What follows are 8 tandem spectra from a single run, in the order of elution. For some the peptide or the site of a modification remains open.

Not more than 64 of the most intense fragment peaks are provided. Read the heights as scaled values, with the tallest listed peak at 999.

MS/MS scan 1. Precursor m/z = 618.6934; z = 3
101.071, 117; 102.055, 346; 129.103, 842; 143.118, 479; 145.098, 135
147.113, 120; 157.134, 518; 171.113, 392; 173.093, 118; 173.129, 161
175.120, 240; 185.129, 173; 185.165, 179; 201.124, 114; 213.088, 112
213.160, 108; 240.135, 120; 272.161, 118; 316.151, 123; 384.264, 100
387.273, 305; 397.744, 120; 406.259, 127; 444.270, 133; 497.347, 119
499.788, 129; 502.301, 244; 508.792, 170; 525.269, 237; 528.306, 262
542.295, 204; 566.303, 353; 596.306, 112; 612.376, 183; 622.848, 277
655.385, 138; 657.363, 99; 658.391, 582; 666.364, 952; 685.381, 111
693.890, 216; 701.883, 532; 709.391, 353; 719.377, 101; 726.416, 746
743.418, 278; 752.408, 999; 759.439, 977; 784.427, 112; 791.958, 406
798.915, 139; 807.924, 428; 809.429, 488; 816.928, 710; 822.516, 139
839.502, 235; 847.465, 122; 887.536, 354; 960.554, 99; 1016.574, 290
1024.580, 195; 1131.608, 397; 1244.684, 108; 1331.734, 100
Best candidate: GLTPVQANILKQEMLAK
Certainty: good, 90%
Formula: C82H144N22O24S | Monoisotopic mass: 1853.0445 Da | From protein: Dihydropteroate synthase (SAMN02745219_01051, A0A1M6DY68) | Measured neutral mass: 1853.058 Da | Residues the ladder does not order: G1-L2, Q6-I9, Q12-A16
Assignments:
101.071, 117 <Q immonium>; 102.055, 346 <E immonium>; 129.103, 842 <y1-18>; 143.118, 479 <a2>; 145.098, 135 <?>
147.113, 120 <y1>; 157.134, 518 <?>; 171.113, 392 <b2>; 173.093, 118 <?>; 173.129, 161 <?>
175.120, 240 <?>; 185.129, 173 <?>; 185.165, 179 <?>; 201.124, 114 <y2-17>; 213.088, 112 <?>
213.160, 108 <?>; 240.135, 120 <?>; 272.161, 118 <b3>; 316.151, 123 <?>; 384.264, 100 <?>
387.273, 305 <?>; 397.744, 120 <?>; 406.259, 127 <?>; 444.270, 133 <?>; 497.347, 119 <?>
499.788, 129 <?>; 502.301, 244 <?>; 508.792, 170 <?>; 525.269, 237 <?>; 528.306, 262 <y14^3>
542.295, 204 <?>; 566.303, 353 <?>; 596.306, 112 <?>; 612.376, 183 <?>; 622.848, 277 <?>
655.385, 138 <?>; 657.363, 99 <?>; 658.391, 582 <?>; 666.364, 952 <?>; 685.381, 111 <y12-17^2>
693.890, 216 <y12^2>; 701.883, 532 <?>; 709.391, 353 <?>; 719.377, 101 <y6>; 726.416, 746 <?>
743.418, 278 <y13^2>; 752.408, 999 <?>; 759.439, 977 <?>; 784.427, 112 <?>; 791.958, 406 <y14^2>
798.915, 139 <?>; 807.924, 428 <?>; 809.429, 488 <?>; 816.928, 710 <?>; 822.516, 139 <?>
839.502, 235 <?>; 847.465, 122 <y7>; 887.536, 354 <?>; 960.554, 99 <y8>; 1016.574, 290 <?>
1024.580, 195 <?>; 1131.608, 397 <?>; 1244.684, 108 <?>; 1331.734, 100 <?>

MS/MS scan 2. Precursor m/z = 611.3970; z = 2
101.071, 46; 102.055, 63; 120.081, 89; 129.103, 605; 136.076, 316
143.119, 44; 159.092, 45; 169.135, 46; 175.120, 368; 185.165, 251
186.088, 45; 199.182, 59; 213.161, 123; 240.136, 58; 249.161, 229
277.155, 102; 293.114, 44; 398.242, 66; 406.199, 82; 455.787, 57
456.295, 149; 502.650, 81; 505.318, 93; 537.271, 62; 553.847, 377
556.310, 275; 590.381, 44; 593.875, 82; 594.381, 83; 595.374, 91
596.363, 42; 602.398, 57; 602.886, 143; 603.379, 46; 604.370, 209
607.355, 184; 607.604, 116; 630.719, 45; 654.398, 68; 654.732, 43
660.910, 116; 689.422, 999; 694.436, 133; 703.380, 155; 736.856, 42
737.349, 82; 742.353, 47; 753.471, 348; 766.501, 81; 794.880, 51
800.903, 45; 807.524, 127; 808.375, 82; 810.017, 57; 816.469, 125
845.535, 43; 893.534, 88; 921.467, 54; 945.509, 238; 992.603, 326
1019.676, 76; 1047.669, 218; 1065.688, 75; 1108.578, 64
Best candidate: LVGQLVRPLAR
Certainty: fair, 70%
Measured neutral mass: 1220.779 Da
Assignments:
101.071, 46 <Q immonium>; 102.055, 63 <?>; 120.081, 89 <?>; 129.103, 605 <?>; 136.076, 316 <?>
143.119, 44 <?>; 159.092, 45 <?>; 169.135, 46 <?>; 175.120, 368 <y1>; 185.165, 251 <a2>
186.088, 45 <?>; 199.182, 59 <?>; 213.161, 123 <b2>; 240.136, 58 <?>; 249.161, 229 <?>
277.155, 102 <?>; 293.114, 44 <?>; 398.242, 66 <b4>; 406.199, 82 <?>; 455.787, 57 <?>
456.295, 149 <y4>; 502.650, 81 <?>; 505.318, 93 <y9^2>; 537.271, 62 <?>; 553.847, 377 <?>
556.310, 275 <?>; 590.381, 44 <?>; 593.875, 82 <?>; 594.381, 83 <?>; 595.374, 91 <y5-17>
596.363, 42 <?>; 602.398, 57 <precursor-18^2>; 602.886, 143 <precursor-17^2>; 603.379, 46 <?>; 604.370, 209 <?>
607.355, 184 <?>; 607.604, 116 <?>; 630.719, 45 <?>; 654.398, 68 <?>; 654.732, 43 <?>
660.910, 116 <?>; 689.422, 999 <?>; 694.436, 133 <y6-17>; 703.380, 155 <?>; 736.856, 42 <?>
737.349, 82 <?>; 742.353, 47 <?>; 753.471, 348 <?>; 766.501, 81 <b7>; 794.880, 51 <?>
800.903, 45 <?>; 807.524, 127 <y7-17>; 808.375, 82 <?>; 810.017, 57 <?>; 816.469, 125 <?>
845.535, 43 <b8-18>; 893.534, 88 <?>; 921.467, 54 <?>; 945.509, 238 <?>; 992.603, 326 <y9-17>
1019.676, 76 <a10>; 1047.669, 218 <b10>; 1065.688, 75 <?>; 1108.578, 64 <?>

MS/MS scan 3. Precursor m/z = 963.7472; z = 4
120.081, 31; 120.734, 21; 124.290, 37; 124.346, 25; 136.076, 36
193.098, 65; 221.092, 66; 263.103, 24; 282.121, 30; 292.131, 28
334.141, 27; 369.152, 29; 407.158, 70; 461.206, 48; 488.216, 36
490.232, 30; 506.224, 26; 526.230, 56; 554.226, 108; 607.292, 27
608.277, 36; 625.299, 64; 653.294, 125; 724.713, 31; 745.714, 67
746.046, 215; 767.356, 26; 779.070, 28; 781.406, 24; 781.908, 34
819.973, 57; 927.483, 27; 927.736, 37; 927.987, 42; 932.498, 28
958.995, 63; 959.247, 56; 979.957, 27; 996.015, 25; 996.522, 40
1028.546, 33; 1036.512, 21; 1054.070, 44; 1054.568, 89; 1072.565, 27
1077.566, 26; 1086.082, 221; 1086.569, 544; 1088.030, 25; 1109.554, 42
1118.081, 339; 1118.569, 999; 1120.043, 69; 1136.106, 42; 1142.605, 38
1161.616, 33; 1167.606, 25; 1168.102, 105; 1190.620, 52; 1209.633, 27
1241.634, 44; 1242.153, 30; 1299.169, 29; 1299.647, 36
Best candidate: GSHSGPLMPVSMQQATPSRFDGPPRVVALGFQLAEGK at M+2
Certainty: tentative, 40%
Other candidates: GSHSGPLMPVSMQQ[Deamidated]ATPSRFDGPPRVVALGFQLAEGK at M+1 - speculative, 5%; GSHSGPLMPVSMQ[Deamidated]QATPSRFDGPPRVVALGFQLAEGK at M+1 - speculative, 5%
Measured neutral mass: 3850.960 Da (M+2 peak)
Assignments, assuming the first:
120.081, 31 <F immonium>; 120.734, 21 <?>; 124.290, 37 <?>; 124.346, 25 <?>; 136.076, 36 <?>
193.098, 65 <?>; 221.092, 66 <?>; 263.103, 24 <?>; 282.121, 30 <b3>; 292.131, 28 <?>
334.141, 27 <?>; 369.152, 29 <b4>; 407.158, 70 <?>; 461.206, 48 <?>; 488.216, 36 <?>
490.232, 30 <?>; 506.224, 26 <?>; 526.230, 56 <?>; 554.226, 108 <?>; 607.292, 27 <?>
608.277, 36 <?>; 625.299, 64 <?>; 653.294, 125 <?>; 724.713, 31 <?>; 745.714, 67 <?>
746.046, 215 <?>; 767.356, 26 <b8>; 779.070, 28 <?>; 781.406, 24 <?>; 781.908, 34 <?>
819.973, 57 <y16^2>; 927.483, 27 <?>; 927.736, 37 <?>; 927.987, 42 <?>; 932.498, 28 <?>
958.995, 63 <precursor-17^4>; 959.247, 56 <precursor-17^4 13C>; 979.957, 27 <?>; 996.015, 25 <?>; 996.522, 40 <?>
1028.546, 33 <y29^3>; 1036.512, 21 <?>; 1054.070, 44 <?>; 1054.568, 89 <?>; 1072.565, 27 <?>
1077.566, 26 <?>; 1086.082, 221 <?>; 1086.569, 544 <?>; 1088.030, 25 <?>; 1109.554, 42 <?>
1118.081, 339 <?>; 1118.569, 999 <?>; 1120.043, 69 <?>; 1136.106, 42 <?>; 1142.605, 38 <?>
1161.616, 33 <?>; 1167.606, 25 <?>; 1168.102, 105 <?>; 1190.620, 52 <?>; 1209.633, 27 <?>
1241.634, 44 <?>; 1242.153, 30 <?>; 1299.169, 29 <?>; 1299.647, 36 <?>

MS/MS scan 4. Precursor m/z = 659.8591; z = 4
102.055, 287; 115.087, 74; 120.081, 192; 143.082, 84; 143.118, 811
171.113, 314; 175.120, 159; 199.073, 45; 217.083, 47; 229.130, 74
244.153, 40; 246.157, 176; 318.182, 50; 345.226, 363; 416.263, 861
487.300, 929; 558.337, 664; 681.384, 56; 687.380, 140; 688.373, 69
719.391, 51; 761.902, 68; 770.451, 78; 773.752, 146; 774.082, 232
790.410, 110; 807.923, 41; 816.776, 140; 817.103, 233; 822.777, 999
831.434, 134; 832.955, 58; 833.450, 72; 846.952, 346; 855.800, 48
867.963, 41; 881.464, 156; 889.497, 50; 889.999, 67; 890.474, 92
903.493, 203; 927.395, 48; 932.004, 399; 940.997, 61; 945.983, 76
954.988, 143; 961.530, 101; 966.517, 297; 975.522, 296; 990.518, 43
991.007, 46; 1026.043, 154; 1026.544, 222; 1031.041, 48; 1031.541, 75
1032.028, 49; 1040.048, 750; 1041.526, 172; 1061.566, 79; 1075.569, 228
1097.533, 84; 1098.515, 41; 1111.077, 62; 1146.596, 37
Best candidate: unknown
Measured neutral mass: 2635.407 Da

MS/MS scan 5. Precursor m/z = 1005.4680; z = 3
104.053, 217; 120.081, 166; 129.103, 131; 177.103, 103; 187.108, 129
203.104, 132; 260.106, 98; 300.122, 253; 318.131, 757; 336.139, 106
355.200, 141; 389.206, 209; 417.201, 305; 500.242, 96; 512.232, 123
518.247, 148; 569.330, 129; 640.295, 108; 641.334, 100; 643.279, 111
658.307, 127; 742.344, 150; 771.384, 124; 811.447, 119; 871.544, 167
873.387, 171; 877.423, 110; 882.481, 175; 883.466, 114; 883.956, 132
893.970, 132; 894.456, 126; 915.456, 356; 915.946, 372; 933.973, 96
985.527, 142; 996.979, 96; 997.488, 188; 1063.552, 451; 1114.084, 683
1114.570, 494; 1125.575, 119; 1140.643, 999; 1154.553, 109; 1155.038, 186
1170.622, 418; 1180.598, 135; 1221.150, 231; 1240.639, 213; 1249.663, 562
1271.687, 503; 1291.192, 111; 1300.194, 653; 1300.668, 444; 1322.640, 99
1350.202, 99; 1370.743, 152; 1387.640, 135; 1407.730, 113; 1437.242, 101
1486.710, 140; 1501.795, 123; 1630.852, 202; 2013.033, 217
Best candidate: GFMQELSNN[Deamidated]YPFVVM[Oxidation]DNEAGLEHLSR
Certainty: tentative, 40%
Other candidates: GFMQELSN[Deamidated]NYPFVVM[Oxidation]DNEAGLEHLSR - speculative, 30%; GFMQELSNNYPFVVM[Oxidation]DNEAGLEHLSR at M+1 - speculative, 15%
From protein: CO dehydrogenase maturation factor (SAMN02745219_00978, A0A1M6DN92) | Measured neutral mass: 3013.382 Da
Assignments, assuming the first:
104.053, 217 <M immonium>; 120.081, 166 <F immonium>; 129.103, 131 <?>; 177.103, 103 <a2>; 187.108, 129 <?>
203.104, 132 <?>; 260.106, 98 <?>; 300.122, 253 <?>; 318.131, 757 <b3-18>; 336.139, 106 <b3>
355.200, 141 <?>; 389.206, 209 <?>; 417.201, 305 <?>; 500.242, 96 <?>; 512.232, 123 <?>
518.247, 148 <?>; 569.330, 129 <?>; 640.295, 108 <?>; 641.334, 100 <y5>; 643.279, 111 <?>
658.307, 127 <?>; 742.344, 150 <?>; 771.384, 124 <?>; 811.447, 119 <y7>; 871.544, 167 <?>
873.387, 171 <?>; 877.423, 110 <?>; 882.481, 175 <y8>; 883.466, 114 <?>; 883.956, 132 <?>
893.970, 132 <?>; 894.456, 126 <?>; 915.456, 356 <y16^2>; 915.946, 372 <?>; 933.973, 96 <?>
985.527, 142 <?>; 996.979, 96 <y17^2>; 997.488, 188 <y17^2 13C>; 1063.552, 451 <?>; 1114.084, 683 <?>
1114.570, 494 <?>; 1125.575, 119 <y10>; 1140.643, 999 <?>; 1154.553, 109 <?>; 1155.038, 186 <y20^2>
1170.622, 418 <?>; 1180.598, 135 <?>; 1221.150, 231 <?>; 1240.639, 213 <?>; 1249.663, 562 <?>
1271.687, 503 <?>; 1291.192, 111 <?>; 1300.194, 653 <?>; 1300.668, 444 <?>; 1322.640, 99 <?>
1350.202, 99 <?>; 1370.743, 152 <?>; 1387.640, 135 <y12>; 1407.730, 113 <?>; 1437.242, 101 <?>
1486.710, 140 <y13>; 1501.795, 123 <?>; 1630.852, 202 <?>; 2013.033, 217 <?>

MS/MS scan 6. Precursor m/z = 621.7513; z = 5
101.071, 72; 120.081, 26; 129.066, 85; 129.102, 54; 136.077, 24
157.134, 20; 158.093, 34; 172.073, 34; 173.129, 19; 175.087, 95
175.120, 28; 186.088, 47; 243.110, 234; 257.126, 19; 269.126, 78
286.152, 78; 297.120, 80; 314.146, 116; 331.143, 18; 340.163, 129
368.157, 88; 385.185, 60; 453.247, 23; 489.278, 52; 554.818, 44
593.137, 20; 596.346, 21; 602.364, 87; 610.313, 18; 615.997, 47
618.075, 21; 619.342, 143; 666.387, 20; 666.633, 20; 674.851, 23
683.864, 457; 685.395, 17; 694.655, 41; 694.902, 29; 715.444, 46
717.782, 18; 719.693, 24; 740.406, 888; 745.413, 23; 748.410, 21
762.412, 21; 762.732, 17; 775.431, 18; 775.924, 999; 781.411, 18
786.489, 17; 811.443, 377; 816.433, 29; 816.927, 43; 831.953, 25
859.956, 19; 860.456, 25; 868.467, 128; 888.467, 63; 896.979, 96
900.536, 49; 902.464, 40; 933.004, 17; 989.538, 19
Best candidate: GAW[Oxidation]LSTHGELPVEKTLTGVLVNAIIGEKR
Certainty: speculative, 35%
Measured neutral mass: 3103.720 Da
Assignments:
101.071, 72 <a2>; 120.081, 26 <?>; 129.066, 85 <b2>; 129.102, 54 <?>; 136.077, 24 <?>
157.134, 20 <?>; 158.093, 34 <y1-17>; 172.073, 34 <?>; 173.129, 19 <?>; 175.087, 95 <?>
175.120, 28 <y1>; 186.088, 47 <?>; 243.110, 234 <?>; 257.126, 19 <?>; 269.126, 78 <?>
286.152, 78 <?>; 297.120, 80 <?>; 314.146, 116 <?>; 331.143, 18 <b3>; 340.163, 129 <?>
368.157, 88 <?>; 385.185, 60 <b7^2>; 453.247, 23 <?>; 489.278, 52 <y4>; 554.818, 44 <?>
593.137, 20 <?>; 596.346, 21 <?>; 602.364, 87 <y5>; 610.313, 18 <?>; 615.997, 47 <?>
618.075, 21 <?>; 619.342, 143 <?>; 666.387, 20 <?>; 666.633, 20 <?>; 674.851, 23 <?>
683.864, 457 <?>; 685.395, 17 <?>; 694.655, 41 <?>; 694.902, 29 <?>; 715.444, 46 <y6>
717.782, 18 <?>; 719.693, 24 <?>; 740.406, 888 <?>; 745.413, 23 <?>; 748.410, 21 <?>
762.412, 21 <?>; 762.732, 17 <?>; 775.431, 18 <?>; 775.924, 999 <?>; 781.411, 18 <?>
786.489, 17 <y7>; 811.443, 377 <?>; 816.433, 29 <?>; 816.927, 43 <?>; 831.953, 25 <?>
859.956, 19 <b16-17^2>; 860.456, 25 <b16-17^2 13C>; 868.467, 128 <b16^2>; 888.467, 63 <?>; 896.979, 96 <?>
900.536, 49 <y8>; 902.464, 40 <?>; 933.004, 17 <?>; 989.538, 19 <?>

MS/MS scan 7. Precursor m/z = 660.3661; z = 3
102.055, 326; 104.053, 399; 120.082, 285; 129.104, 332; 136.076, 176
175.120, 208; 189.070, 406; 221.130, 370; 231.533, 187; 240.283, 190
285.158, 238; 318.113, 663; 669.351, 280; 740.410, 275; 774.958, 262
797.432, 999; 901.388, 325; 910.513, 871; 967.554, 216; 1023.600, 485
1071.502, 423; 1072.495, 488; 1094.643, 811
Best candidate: MGQ[Deamidated]LAGLNVAIIGDILHSR
Certainty: good, 90%
Formula: C86H147N25O26S | Monoisotopic mass: 1978.0670 Da | From protein: Aspartate carbamoyltransferase (pyrB, A0A1M6BSZ0) | Measured neutral mass: 1978.076 Da | Residues the ladder does not order: M1-G2, A5-V9, D14-S18
Assignments:
102.055, 326 <?>; 104.053, 399 <M immonium>; 120.082, 285 <?>; 129.104, 332 <?>; 136.076, 176 <?>
175.120, 208 <y1>; 189.070, 406 <b2>; 221.130, 370 <?>; 231.533, 187 <?>; 240.283, 190 <?>
285.158, 238 <GLN internal>; 318.113, 663 <b3>; 669.351, 280 <?>; 740.410, 275 <y6>; 774.958, 262 <y15^2>
797.432, 999 <y7>; 901.388, 325 <?>; 910.513, 871 <y8>; 967.554, 216 <?>; 1023.600, 485 <y9>
1071.502, 423 <?>; 1072.495, 488 <?>; 1094.643, 811 <y10>

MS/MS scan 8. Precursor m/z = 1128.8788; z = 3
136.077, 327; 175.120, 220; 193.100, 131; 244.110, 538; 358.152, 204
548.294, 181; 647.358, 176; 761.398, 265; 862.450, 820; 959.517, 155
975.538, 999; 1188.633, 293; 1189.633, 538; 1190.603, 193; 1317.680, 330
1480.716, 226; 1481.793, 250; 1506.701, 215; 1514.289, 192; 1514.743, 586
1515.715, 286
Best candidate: GWNPYDASKIGYYGFGQYENVITNVMLER
Certainty: good, 90%
Formula: C155H222N38O46S | Monoisotopic mass: 3383.5921 Da | From protein: Quinone-modifying oxidoreductase subunit QmoA (SAMN02745219_03059, A0A1M6L541) | Measured neutral mass: 3383.615 Da | Residues the ladder does not order: G1-W2, P4-Y13, G14-Y18, N20-V21, M26-E28
Assignments:
136.077, 327 <Y immonium>; 175.120, 220 <y1>; 193.100, 131 <?>; 244.110, 538 <b2>; 358.152, 204 <b3>
548.294, 181 <y4>; 647.358, 176 <y5>; 761.398, 265 <y6>; 862.450, 820 <y7>; 959.517, 155 <?>
975.538, 999 <y8>; 1188.633, 293 <y10>; 1189.633, 538 <?>; 1190.603, 193 <?>; 1317.680, 330 <y11>
1480.716, 226 <?>; 1481.793, 250 <?>; 1506.701, 215 <?>; 1514.289, 192 <?>; 1514.743, 586 <?>
1515.715, 286 <b13>

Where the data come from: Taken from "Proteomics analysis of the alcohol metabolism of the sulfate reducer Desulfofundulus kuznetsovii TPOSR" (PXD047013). Derived from Desulfofundulus sp. TPOSR. Recorded for this sample: strain: TPOSR (DSM 110707); genome: GCF_011393055.1; material: cells; treatment: lactate (20 mM) as electron donor; time: mid-exponential phase. The proteins had been digested by trypsin. MS/MS on Orbitrap Exploris 480, fragmentation by HCD.